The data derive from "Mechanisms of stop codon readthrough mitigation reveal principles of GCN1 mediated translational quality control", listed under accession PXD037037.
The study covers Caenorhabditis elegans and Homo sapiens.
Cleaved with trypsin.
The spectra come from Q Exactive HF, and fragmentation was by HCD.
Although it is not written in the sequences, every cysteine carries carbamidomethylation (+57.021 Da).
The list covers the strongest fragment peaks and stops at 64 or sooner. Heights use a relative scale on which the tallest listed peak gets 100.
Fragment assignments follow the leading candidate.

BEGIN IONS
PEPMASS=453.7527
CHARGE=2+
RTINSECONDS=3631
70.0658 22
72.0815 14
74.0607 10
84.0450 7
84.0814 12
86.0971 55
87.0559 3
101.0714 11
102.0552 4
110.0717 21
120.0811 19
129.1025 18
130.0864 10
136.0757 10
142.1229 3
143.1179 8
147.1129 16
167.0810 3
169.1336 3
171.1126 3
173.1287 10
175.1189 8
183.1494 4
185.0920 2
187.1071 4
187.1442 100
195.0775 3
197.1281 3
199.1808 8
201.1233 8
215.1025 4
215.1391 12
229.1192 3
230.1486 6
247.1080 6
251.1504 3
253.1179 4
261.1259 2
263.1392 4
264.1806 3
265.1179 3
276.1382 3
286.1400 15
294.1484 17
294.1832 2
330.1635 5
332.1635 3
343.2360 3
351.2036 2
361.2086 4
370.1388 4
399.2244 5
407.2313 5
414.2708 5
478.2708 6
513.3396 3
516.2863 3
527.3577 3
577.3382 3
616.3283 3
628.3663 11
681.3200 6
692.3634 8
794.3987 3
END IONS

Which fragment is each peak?
147.1129 y1, 294.1484 y2, 407.2313 y3, 478.2708 y4, 577.3382 y5, 692.3634 y6, 215.1391 b2, 330.1635 b3, 129.1025 y1-H2O, 130.0864 y1-NH3, 230.1486 y2-CH4SO, 276.1382 y2-H2O, 343.2360 y3-CH4SO, 414.2708 y4-CH4SO, 513.3396 y5-CH4SO, 628.3663 y6-CH4SO, 197.1281 b2-H2O, 74.0607 a1, 187.1442 a2, 143.1179 internal VA-CO, 171.1126 internal VA, 187.1071 internal DV-CO, 201.1233 internal LD-CO, 215.1025 internal DV, 229.1192 internal LD, 261.1259 internal IM(ox), 286.1400 internal DVA, 332.1635 internal AIM(ox), 399.2244 internal LDVA, 72.0815 imm. V, 84.0814 imm. K-NH3, 86.0971 imm. L/I

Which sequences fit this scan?
TLDVAIM(ox)K (secure)

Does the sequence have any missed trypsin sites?
There are none.

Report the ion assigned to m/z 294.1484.
The signal at m/z 294.1484 corresponds to y2, namely the last 2 residues (MK), charge 1+.